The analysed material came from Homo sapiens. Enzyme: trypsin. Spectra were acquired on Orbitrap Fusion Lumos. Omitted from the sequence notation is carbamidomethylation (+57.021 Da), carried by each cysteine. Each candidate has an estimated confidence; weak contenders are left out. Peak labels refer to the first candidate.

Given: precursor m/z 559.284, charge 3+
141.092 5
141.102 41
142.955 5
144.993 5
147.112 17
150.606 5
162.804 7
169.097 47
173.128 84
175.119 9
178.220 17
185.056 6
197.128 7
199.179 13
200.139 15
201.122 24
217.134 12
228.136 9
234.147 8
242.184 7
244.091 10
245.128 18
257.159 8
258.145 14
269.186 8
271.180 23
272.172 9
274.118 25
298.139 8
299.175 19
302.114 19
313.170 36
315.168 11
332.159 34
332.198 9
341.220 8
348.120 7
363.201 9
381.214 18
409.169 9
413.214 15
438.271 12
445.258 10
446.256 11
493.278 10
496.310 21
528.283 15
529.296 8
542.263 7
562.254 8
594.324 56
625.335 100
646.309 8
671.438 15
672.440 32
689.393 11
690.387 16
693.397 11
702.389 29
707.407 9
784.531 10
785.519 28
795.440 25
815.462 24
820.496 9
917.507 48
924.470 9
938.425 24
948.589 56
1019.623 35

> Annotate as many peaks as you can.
[(147.112, "y1"), (234.147, "y2"), (381.214, "y3"), (528.283, "y4"), (625.335, "y5"), (313.170, "y5++"), (795.440, "y7"), (924.470, "y8"), (242.184, "b2"), (938.425, "b8"), (363.201, "y3-H2O"), (348.120, "internal TDM")]

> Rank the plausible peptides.
#1 LKTDMYEGLPFFSK (prob. 99%)